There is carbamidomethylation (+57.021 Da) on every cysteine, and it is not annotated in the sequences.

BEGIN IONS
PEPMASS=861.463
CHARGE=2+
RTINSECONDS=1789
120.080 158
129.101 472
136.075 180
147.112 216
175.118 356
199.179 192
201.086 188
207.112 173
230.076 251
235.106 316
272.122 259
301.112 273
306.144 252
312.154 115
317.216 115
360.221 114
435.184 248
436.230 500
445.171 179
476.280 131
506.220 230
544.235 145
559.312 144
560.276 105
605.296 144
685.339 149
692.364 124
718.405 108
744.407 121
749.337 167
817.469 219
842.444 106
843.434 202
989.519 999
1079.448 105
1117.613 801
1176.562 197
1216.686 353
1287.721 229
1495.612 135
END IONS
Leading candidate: AYAEAVKGDVLETSIR - 90%
Mods: none
Formula: C75H124N20O26
Monoisotopic mass: 1720.8996 Da
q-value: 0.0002
Residues whose order the peaks leave open: A1-Y2, G8-D9, L11-E12, T13-I15
Fragment assignments: 136.075 (Imm-Y) | 175.118 (y1) | 201.086 (AE internal) | 207.112 (a2) | 235.106 (b2) | 272.122 (AEA internal) | 306.144 (b3) | 435.184 (b4) | 476.280 (y4) | 506.220 (b5) | 559.312 (y10++) | 605.296 (b6) | 718.405 (y6) | 744.407 (y14++) | 817.469 (y7) | 989.519 (y9) | 1117.613 (y10) | 1216.686 (y11) | 1287.721 (y12)

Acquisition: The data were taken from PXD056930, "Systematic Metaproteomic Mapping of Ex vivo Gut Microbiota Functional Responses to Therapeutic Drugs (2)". Experimental condition: organism: human gut metagenome; material: feces (ex vivo cultured gut microbiota). Enzyme: trypsin. Precursors were fragmented using HCD; instrument: Orbitrap Exploris 480.